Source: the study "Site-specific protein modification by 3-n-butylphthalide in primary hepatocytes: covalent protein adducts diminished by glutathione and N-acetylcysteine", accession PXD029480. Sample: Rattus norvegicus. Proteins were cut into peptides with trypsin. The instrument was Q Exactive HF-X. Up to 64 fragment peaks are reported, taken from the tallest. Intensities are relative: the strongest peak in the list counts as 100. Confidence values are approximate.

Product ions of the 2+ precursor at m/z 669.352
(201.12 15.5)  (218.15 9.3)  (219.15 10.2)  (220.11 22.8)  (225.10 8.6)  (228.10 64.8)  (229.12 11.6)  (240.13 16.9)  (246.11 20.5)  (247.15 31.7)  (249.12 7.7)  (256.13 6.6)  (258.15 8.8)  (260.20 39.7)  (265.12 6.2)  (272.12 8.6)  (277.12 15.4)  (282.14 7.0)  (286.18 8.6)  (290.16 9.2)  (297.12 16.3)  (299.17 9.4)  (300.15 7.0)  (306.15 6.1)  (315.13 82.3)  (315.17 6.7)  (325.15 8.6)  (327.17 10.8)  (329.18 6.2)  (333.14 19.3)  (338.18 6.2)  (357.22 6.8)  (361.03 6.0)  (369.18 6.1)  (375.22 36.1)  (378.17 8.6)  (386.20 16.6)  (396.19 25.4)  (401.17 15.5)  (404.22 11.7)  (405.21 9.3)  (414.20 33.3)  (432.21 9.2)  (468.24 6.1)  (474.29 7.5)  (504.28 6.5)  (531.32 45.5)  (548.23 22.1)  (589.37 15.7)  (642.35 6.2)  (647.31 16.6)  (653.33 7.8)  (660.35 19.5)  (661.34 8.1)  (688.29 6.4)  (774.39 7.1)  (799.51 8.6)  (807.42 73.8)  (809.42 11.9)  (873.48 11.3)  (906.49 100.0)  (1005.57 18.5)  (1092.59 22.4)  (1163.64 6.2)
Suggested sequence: SSASVVFEGVDIK
Estimated probability: 0.99
Molecular formula: C59H96N14O21
Calculated monoisotopic mass: 1336.6874 Da
Matched intensity: 59%
Backbone bonds with an ion: 10 of 12
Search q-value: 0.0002
Organism: Rattus norvegicus
Neutral mass: 1336.689 Da
Cleavage: one end was not made by the enzyme
Order taken from the database: I12-K13
Fragment ions: y8 at 906.49; b4-H2O at 315.13; y7 at 807.42; b3-H2O at 228.10; y5 at 531.32; y2 at 260.20; y3 at 375.22; b5-H2O at 414.20; y10 at 1092.59; b3 at 246.11; y6 at 660.35; b4 at 333.14; y9 at 1005.57; internal EGVD at 401.17; internal FE at 277.12; y7++ at 404.22; internal DI at 229.12; b5 at 432.21; y4 at 474.29; y3-H2O at 357.22; y11 at 1163.64; y6-H2O at 642.35